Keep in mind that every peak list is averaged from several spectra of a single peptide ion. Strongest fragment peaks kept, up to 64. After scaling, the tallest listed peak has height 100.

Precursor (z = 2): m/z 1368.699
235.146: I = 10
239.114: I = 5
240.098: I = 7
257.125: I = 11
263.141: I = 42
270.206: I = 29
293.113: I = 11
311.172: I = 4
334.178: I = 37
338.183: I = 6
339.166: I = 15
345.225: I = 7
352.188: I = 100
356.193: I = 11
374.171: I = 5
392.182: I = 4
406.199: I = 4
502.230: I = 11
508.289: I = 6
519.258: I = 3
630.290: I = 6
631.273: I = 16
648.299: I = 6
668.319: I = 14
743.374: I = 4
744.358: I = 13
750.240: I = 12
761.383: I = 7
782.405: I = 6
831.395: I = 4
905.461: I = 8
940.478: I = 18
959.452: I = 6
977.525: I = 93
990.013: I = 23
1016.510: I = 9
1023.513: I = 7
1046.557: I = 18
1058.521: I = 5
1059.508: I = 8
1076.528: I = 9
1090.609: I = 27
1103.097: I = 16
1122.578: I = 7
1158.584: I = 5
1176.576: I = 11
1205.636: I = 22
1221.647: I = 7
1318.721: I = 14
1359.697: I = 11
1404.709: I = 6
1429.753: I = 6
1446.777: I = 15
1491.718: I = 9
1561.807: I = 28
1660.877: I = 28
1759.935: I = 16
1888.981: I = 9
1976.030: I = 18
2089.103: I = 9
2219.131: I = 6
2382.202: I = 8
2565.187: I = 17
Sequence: QQVYELSEVVDQLDIPVLC(cam)YGLR (confidence 99%)
Modified residues: carbamidomethylation on C19 | Elemental formula: C122H194N30O39S | Share of listed intensity explained: 63% | Species: Escherichia coli | Stretches of unproven order: E8-V9, P16-L18, G21-R23
Ion assignments: 345.225 y3 | 508.289 y4 | 668.319 y5 | 977.525 y8 | 1090.609 y9 | 1205.636 y10 | 1318.721 y11 | 1446.777 y12 | 1561.807 y13 | 1660.877 y14 | 1888.981 y16 | 1976.030 y17 | 2089.103 y18 | 257.125 b2 | 356.193 b3 | 519.258 b4 | 648.299 b5 | 761.383 b6 | 1076.528 b9 | 1429.753 y12-NH3 | 239.114 b2-H2O | 240.098 b2-NH3 | 338.183 b3-H2O | 339.166 b3-NH3 | 502.230 b4-NH3 | 630.290 b5-H2O | 631.273 b5-NH3 | 743.374 b6-H2O | 744.358 b6-NH3 | 831.395 b7-NH3 | 959.452 b8-H2O | 1058.521 b9-H2O | 1059.508 b9-NH3 | 1359.697 prec-H2O++ | 235.146 int(VY-CO) | 263.141 int(VY) | 293.113 int(YE) | 334.178 int(YGL) | 374.171 int(VYE-H2O) | 392.182 int(VYE) | 406.199 int(YEL)

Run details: Sample organism: Escherichia coli. Fragmented by HCD.